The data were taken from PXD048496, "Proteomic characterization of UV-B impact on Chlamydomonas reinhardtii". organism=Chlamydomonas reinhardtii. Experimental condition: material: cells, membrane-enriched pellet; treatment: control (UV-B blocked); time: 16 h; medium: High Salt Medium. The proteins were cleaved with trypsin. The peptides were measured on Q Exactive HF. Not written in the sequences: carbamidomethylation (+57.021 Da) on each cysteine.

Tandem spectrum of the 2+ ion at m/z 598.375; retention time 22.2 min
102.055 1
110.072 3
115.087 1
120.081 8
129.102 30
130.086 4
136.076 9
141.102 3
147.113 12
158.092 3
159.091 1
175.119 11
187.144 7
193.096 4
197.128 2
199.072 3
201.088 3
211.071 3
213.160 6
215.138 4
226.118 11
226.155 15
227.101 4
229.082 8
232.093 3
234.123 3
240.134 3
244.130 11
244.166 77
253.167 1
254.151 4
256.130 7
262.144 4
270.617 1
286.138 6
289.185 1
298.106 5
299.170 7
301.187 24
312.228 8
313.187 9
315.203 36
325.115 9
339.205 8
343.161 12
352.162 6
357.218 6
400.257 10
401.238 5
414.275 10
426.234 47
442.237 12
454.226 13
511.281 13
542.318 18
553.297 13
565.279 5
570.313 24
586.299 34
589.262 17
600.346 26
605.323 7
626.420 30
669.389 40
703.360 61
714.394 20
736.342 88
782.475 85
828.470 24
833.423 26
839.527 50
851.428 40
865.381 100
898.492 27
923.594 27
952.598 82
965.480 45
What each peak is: 129.102 (y1-H2O), 130.086 (y1-NH3), 147.113 (y1), 226.118 (b2-H2O), 226.155 (y2-H2O), 227.101 (b2-NH3), 244.130 (b2), 244.166 (y2), 312.228 (internal-VVL), 313.187 (internal-NVV), 315.203 (y3), 339.205 (b3-H2O), 343.161 (internal-DIN), 357.218 (b3), 414.275 (y4), 454.226 (b4-NH3), 553.297 (b5-NH3), 570.313 (b5), 626.420 (y6), 669.389 (b6), 782.475 (b7), 839.527 (y8), 952.598 (b9)
Top hit: KDINVVLVAPK
Match confidence: 99%
Close rivals: none
PTMs: none | Elemental formula: C55H98N14O15 | Calculated mass: 1194.7336 Da | Explained intensity: 42% | Bonds covered: 8 of 10 | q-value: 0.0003 | Measured neutral mass: 1194.735 Da | Order taken from the database: K1-D2, N4-V5